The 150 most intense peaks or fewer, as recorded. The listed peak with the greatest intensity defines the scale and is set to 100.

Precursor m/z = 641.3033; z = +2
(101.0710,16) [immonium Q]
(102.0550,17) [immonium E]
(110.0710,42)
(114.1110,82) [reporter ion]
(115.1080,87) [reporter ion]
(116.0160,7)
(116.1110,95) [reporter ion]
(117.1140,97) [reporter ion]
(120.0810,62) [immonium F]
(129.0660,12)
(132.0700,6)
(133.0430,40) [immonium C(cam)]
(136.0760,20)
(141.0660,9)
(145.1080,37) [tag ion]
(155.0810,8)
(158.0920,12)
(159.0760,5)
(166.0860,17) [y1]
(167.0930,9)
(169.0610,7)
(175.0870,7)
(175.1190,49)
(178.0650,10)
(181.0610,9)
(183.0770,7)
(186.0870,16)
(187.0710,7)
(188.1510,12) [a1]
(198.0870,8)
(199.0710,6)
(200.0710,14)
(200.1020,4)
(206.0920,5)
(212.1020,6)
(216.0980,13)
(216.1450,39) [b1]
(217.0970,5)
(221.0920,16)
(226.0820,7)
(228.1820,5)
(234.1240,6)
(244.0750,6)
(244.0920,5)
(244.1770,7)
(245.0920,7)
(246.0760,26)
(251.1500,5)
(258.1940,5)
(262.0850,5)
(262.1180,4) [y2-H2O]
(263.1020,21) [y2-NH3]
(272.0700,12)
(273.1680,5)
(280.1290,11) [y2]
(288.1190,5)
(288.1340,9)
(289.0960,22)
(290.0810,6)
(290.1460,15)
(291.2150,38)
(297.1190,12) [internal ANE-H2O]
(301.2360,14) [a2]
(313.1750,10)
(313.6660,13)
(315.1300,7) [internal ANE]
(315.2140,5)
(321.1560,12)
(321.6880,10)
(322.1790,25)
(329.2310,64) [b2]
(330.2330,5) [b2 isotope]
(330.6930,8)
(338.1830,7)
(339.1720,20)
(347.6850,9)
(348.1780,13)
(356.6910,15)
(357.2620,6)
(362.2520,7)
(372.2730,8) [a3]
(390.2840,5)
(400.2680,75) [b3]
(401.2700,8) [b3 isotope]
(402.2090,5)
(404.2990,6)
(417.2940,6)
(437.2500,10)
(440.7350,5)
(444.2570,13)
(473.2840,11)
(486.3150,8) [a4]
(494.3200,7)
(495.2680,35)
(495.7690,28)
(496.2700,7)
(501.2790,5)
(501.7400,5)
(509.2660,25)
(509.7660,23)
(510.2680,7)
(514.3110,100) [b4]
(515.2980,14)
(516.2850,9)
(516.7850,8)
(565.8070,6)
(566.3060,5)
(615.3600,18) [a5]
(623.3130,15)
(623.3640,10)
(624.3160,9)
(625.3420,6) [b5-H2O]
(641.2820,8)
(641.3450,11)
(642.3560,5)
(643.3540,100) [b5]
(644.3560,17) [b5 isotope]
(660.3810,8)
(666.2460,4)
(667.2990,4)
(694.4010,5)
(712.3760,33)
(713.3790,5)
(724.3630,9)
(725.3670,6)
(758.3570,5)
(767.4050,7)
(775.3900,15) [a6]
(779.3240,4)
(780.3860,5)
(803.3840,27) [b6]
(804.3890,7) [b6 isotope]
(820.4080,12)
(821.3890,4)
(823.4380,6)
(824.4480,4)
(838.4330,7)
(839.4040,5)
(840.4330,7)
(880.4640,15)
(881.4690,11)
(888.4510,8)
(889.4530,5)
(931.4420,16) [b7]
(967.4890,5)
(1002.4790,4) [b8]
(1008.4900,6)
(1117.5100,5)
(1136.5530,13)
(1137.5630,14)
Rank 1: (+144.10)-AIANEC(+57.02)QANF
ID confidence: 0.99
Mods: an iTRAQ 4-plex tag on the N-terminus and carbamidomethylation on C6
Chemical formula: C51[13C]3H84N15[15N]O18S
Calculated mass: 1280.5941 Da
Share of listed intensity explained: 49%
Backbone bonds with an ion: 9 of 9
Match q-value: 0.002
Observed mass: 1280.592 Da
Peptide ends: one end was not made by the enzyme

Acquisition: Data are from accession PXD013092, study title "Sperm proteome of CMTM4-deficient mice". In terms of species, the sample is from Mus musculus. Sample details: material: sperm; itraq mix: Cmtm4 knockout and wild type. For digestion, trypsin was used. Instrument of acquisition: Q Exactive.